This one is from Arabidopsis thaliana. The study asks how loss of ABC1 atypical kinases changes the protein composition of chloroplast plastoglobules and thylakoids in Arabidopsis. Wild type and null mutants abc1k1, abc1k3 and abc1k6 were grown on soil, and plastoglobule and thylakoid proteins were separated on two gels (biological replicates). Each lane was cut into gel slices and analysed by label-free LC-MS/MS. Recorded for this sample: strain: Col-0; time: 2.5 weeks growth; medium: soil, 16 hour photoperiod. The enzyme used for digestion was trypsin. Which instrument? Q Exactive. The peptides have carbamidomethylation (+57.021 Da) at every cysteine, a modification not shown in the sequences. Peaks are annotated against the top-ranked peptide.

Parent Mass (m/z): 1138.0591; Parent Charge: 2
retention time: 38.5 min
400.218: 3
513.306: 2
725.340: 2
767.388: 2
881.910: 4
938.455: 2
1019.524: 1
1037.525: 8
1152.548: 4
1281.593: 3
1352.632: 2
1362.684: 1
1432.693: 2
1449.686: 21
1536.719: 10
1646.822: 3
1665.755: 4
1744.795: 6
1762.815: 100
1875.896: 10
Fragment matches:
ion	m/z
b4	400.218
b5	513.306
y13^2	725.340
y6	767.388
y16^2	881.910
y17^2	938.455
y9	1037.525
y10	1152.548
y11	1281.593
y12	1352.632
y13	1449.686
y14	1536.719
y15	1665.755
y16-18	1744.795
y16	1762.815
y17	1875.896
Possible sequences:
1. SAIQLPESPAEDGNVGQMLYR (prob. 99%)
Mods: none
Formula: C97H155N27O34S
Calculated mass: 2274.0950 Da
Precursor error: +3.8 ppm
Neutral mass: 2274.104 Da
Order not shown by the fragments: S1-Q4, G13-V15, G16-R21